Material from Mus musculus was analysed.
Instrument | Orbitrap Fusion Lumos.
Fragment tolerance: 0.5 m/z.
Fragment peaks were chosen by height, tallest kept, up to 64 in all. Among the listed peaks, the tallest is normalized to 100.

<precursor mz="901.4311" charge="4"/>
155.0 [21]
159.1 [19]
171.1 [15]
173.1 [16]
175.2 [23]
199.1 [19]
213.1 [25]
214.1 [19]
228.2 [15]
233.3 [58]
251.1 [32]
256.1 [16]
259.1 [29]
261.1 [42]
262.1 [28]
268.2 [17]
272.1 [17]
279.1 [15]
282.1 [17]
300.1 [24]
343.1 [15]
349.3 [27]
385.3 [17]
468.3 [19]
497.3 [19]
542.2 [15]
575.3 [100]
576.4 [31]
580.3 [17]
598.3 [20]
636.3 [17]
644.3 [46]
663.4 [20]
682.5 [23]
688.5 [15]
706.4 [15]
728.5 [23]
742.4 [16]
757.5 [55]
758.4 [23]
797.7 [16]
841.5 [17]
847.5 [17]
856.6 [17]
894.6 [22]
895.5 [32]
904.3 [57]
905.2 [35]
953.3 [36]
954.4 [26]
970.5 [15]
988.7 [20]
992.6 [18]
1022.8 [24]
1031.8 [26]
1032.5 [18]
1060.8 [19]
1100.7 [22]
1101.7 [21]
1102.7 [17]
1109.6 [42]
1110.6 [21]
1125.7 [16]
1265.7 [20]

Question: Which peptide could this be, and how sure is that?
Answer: LFLGDQTVNLPTSGPGTPDSIEGVSQHLS(+79.97)PESSR (prob. 0.99)

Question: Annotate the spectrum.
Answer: 175.2 [y1], 233.3 [a2], 261.1 [b2], 349.3 [y3], 575.3 [y5], 576.4 [y5 isotope], 644.3 [y6-H3PO4], 682.5 [y12 2+ or y19-H2O 3+], 742.4 [y6], 757.5 [y7-H3PO4 or b7-H2O], 904.3 [y17-H3PO4 2+ or y16 2+], 953.3 [y17 2+], 970.5 [b9-H2O], 988.7 [b9], 1031.8 [y20-H3PO4 2+ or y19 2+], 1265.7 [y12-H3PO4]